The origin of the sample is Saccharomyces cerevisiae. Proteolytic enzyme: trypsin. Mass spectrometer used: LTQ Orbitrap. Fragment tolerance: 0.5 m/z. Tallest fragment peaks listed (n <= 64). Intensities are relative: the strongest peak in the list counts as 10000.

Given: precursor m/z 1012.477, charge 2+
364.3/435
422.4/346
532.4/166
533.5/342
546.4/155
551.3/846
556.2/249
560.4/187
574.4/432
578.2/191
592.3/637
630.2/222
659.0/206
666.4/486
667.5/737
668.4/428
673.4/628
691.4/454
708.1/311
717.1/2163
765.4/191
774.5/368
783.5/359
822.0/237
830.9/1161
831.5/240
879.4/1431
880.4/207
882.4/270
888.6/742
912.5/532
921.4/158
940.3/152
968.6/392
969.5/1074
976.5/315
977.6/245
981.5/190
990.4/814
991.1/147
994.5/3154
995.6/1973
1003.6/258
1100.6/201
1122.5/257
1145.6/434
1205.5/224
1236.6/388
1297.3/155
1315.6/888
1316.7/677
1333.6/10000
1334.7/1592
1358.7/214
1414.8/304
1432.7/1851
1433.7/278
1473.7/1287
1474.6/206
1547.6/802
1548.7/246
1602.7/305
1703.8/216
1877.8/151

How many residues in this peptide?
Its length is 18 residues.

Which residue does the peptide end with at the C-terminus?
K (lysine).

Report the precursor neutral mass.
It is 2022.939 Da, since (m/z − 1.00728) × 2 gives that value.

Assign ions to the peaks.
y12 1333.6, y9 994.5, y13 2+ 717.1, y9 M+1 995.6, y13 1432.7, y12 M+1 1334.7, y8 879.4, b13 1473.7, y15 2+ 830.9, y12-H2O 1315.6, y5 551.3, y14 1547.6, y16 2+ 888.6, y12 2+ 667.5, b5 592.3, b6-H2O 673.4, y6 666.4, b6 691.4, b3 364.3, b10 1145.6, b5-H2O 574.4, y11 1236.6, y14 2+ 774.5, y4 422.4, y9-H2O 976.5, b14 1602.7, y13-H2O 1414.8, y13 M+1 1433.7, parent-H2O 2+ 1003.6, y10 1122.5, y14 M+1 1548.7, b15 1703.8, b12 1358.7, y8 M+1 880.4, b13 M+1 1474.6, y7 765.4, b17 1877.8

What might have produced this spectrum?
TFDIDVPNKDNVDETSSK
Est. probability: 99%

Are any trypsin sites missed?
The enzyme failed to cut after K9, giving a count of 1.